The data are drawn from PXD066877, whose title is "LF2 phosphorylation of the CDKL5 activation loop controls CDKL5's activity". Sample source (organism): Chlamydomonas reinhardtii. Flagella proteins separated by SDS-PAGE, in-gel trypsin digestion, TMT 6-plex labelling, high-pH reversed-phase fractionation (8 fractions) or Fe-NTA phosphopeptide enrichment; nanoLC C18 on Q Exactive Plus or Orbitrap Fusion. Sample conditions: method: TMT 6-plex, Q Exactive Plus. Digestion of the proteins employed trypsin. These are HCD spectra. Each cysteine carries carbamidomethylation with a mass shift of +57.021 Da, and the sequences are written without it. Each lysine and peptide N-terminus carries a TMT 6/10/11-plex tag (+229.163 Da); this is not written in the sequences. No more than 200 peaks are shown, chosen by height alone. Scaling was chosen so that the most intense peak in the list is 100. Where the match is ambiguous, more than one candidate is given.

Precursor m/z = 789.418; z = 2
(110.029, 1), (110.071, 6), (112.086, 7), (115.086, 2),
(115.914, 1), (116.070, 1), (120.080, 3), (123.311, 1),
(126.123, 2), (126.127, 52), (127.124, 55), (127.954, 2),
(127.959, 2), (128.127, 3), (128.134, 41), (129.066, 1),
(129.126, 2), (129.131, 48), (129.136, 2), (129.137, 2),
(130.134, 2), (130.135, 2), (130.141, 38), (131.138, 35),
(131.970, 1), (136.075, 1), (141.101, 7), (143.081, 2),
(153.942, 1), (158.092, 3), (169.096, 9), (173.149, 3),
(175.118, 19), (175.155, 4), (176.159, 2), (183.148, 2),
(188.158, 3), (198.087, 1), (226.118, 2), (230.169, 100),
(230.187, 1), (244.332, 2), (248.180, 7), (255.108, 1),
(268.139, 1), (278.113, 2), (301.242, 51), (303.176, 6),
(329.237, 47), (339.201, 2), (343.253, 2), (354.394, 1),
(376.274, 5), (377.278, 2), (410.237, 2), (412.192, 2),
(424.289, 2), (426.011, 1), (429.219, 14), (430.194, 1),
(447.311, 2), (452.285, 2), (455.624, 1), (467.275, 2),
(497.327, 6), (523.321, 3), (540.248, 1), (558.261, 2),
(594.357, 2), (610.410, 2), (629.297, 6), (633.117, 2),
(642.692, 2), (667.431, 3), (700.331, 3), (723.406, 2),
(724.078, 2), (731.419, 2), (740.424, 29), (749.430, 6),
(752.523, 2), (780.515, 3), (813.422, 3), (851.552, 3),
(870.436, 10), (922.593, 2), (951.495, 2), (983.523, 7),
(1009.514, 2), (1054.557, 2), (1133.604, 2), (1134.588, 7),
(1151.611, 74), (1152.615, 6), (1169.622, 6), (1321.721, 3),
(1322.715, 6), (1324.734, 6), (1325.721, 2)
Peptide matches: {"VPALGLAAEGS[Phospho]QR": 0.99}
Mods: phosphorylation on S11; Elemental formula: C62[13C]4H114N18[15N]O23P; Backbone bonds with an ion: 9 of 12; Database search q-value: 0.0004; Measured neutral mass: 1576.821 Da; Residues the ladder does not order: P2-A3, E9-S11
Fragment ions:
mz,ion
175.118,y(1)
303.176,y(2)
329.237,b(1)
497.327,b(3)
610.410,b(4)
667.431,b(5)
780.515,b(6)
851.552,b(7)
922.593,b(8)
158.092,y(1)-NH3
429.219,y(4)-H3PO4
558.261,y(5)-H3PO4
629.297,y(6)-H3PO4
700.331,y(7)-H3PO4
813.422,y(8)-H3PO4
870.436,y(9)-H3PO4
983.523,y(10)-H3PO4
1054.557,y(11)-H3PO4
1151.611,y(12)-H3PO4
301.242,a(1)
752.523,a(6)
740.424,prec-H3PO4(2+)
115.086,internal-AA-CO
141.101,internal-PA-CO
143.081,internal-AA
169.096,internal-PA
339.201,internal-PALG
452.285,internal-PALGL
523.321,internal-PALGLA
112.086,R-NH3 immonium
230.169,whole tag
126.123,reporter
126.127,reporter
127.124,reporter
128.127,reporter
128.134,reporter
129.126,reporter
129.131,reporter
129.136,reporter
129.137,reporter
130.134,reporter
130.135,reporter
130.141,reporter
131.138,reporter
1152.615,y(12)-H3PO4 M+1